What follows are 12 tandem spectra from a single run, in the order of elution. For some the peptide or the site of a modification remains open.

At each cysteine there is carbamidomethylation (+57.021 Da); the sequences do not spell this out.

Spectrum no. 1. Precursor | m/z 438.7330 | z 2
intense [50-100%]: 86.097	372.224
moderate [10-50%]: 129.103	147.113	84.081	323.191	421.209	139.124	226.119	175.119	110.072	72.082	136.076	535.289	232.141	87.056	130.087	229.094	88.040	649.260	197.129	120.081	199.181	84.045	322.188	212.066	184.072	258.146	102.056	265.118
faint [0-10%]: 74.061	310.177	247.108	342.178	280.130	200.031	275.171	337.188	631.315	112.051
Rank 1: NNLYPQK (fairly high)
Molecular formula: C39H61N11O12 | Monoisotopic mass: 875.4501 Da | Precursor error: +1.5 ppm | Explained intensity: 55%
Marked peaks:
86.10  imm L/I
372.22  y3
129.10  y1-H2O
147.11  y1
84.08  imm K-NH3
226.12  internal-PQ
136.08  imm Y
535.29  y4
87.06  a1
130.09  y1-NH3
229.09  b2
84.05  imm Q-NH3
212.07  b2-NH3
258.15  y2-NH3
342.18  b3
275.17  y2

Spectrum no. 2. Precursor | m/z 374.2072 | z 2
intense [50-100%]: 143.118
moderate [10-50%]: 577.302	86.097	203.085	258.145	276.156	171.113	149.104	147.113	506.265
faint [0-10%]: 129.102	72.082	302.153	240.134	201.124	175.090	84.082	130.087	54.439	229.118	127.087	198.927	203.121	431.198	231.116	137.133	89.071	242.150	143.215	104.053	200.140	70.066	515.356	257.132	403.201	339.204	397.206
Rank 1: GIAMVEK (medium)
Marked peaks:
143.12  a2
577.30  y5
86.10  imm L/I
203.09  internal-AM
258.15  y2-H2O
276.16  y2
171.11  b2
147.11  y1
506.27  y4
129.10  y1-H2O
72.08  imm V
302.15  internal-AMV
201.12  internal-VE-CO
175.09  internal-AM-CO
84.08  imm K-NH3
130.09  y1-NH3
229.12  internal-VE
203.12  internal-MV-CO
431.20  internal-AMVE
231.12  internal-MV
242.15  b3
104.05  imm M

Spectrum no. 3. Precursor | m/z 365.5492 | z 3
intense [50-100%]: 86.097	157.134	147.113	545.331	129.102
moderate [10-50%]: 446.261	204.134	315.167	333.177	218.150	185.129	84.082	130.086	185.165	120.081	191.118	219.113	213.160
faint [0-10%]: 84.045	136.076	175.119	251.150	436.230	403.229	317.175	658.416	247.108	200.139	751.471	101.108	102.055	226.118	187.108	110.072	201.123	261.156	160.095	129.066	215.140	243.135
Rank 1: LHLSQIAANK (low)
Marked peaks:
86.10  imm L/I
147.11  y1
129.10  y1-H2O
315.17  y3-NH3
84.08  imm K-NH3
130.09  y1-NH3
84.05  imm Q-NH3
251.15  b2
403.23  y4
101.11  imm K
110.07  imm H
261.16  y2
Looks chimeric with: ALVIEGK (2+), giving b2 185.13, y2 204.13, y3 333.18, y4 446.26, y5 545.33, y6 658.42

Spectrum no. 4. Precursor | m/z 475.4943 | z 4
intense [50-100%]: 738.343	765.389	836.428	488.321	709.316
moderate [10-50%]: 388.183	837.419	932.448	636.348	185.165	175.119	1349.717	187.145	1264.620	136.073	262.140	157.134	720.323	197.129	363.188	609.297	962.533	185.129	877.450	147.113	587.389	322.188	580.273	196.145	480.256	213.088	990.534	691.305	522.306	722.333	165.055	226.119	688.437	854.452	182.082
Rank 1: no reliable match

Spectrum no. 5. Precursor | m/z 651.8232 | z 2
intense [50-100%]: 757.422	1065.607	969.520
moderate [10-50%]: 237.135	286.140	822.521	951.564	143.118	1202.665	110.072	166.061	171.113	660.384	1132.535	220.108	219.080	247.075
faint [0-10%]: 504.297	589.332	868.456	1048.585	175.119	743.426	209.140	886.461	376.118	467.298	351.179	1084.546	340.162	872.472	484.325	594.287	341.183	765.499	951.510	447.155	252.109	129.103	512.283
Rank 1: unassigned

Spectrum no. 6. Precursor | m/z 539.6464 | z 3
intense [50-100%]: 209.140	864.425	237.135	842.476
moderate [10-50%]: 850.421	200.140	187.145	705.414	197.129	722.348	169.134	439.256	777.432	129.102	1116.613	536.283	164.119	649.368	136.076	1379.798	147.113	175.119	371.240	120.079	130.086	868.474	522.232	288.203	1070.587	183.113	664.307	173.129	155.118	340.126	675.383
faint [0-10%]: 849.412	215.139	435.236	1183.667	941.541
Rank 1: no reliable match

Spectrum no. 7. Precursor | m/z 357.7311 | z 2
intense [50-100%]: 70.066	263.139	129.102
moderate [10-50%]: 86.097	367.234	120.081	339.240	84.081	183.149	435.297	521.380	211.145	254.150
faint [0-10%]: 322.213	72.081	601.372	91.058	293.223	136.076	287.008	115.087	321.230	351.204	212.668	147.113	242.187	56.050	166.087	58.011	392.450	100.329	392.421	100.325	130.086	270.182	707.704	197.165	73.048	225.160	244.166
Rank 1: not identified

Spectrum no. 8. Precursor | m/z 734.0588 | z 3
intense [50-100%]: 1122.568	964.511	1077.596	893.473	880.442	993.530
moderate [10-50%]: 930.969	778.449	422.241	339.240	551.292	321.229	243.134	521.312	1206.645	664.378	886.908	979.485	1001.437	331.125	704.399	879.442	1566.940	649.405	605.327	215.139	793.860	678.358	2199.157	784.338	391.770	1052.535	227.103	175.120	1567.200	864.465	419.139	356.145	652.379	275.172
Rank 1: no reliable match
Some peaks fit a peptide that may have been co-isolated: KPIPEEEGLELADEKVFGAK (3+), giving y3 275.17, b3 339.24, y4 422.24, y5 521.31, y6 649.41, y7 778.45, b8 880.44, y8 893.47, y9 964.51, b9 993.53, y10 1077.60, b10 1122.57, y11 1206.65

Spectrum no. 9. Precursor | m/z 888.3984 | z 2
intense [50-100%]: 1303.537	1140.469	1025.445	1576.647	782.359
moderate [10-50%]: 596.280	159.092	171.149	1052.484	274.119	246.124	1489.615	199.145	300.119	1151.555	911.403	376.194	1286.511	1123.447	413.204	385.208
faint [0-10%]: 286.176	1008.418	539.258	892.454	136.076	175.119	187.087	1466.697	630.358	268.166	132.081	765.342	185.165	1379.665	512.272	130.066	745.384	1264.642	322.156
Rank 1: no reliable match
Some peaks fit a peptide that may have been co-isolated: VVSWYDNEWGYSNR (2+), giving y1 175.12, b2 199.15, b3 286.18, y3 376.19, y4 539.26, y5 596.28, y6 782.36, y7 911.40, y8 1025.45, y9 1140.47, y10 1303.54, y11 1489.62, y12 1576.65

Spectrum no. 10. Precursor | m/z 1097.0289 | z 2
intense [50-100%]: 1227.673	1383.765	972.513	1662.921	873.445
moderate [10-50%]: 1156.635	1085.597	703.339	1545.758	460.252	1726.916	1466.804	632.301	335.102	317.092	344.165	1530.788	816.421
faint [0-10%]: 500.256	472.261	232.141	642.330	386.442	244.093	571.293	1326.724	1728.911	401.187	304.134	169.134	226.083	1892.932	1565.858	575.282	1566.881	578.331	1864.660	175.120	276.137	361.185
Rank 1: no confident match
Some peaks fit a peptide that may have been co-isolated: SSCMPVM(+15.99)GVAAIVGLAGDVEGR (2+), giving y1 175.12, y2 232.14, b3 335.10, y3 361.19, y4 460.25, y5 575.28, y6 632.30, y7 703.34, y8 816.42, y9 873.45, y10 972.51, y11 1085.60, y12 1156.64, y13 1227.67, y15 1383.77, y16 1530.79, y18 1726.92

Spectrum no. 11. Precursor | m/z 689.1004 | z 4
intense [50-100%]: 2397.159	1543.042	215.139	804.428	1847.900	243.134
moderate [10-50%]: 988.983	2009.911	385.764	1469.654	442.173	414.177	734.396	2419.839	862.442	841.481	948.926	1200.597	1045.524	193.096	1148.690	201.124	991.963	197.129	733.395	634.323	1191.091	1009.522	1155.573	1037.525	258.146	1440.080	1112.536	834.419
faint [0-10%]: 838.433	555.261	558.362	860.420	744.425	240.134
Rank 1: no reliable match

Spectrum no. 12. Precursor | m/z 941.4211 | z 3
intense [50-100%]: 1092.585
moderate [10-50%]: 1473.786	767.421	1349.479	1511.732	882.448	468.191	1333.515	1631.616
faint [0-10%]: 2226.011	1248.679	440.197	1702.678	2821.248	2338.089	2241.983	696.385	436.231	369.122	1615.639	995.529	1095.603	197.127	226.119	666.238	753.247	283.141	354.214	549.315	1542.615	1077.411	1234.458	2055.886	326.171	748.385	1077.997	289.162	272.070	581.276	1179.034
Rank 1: no confident match

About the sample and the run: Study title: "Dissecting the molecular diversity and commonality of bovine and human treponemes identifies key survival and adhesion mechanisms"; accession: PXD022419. Experimental condition: organism: Treponema phagedenis; material: cell pellet. The proteins underwent trypsin digestion. The data come from Q Exactive.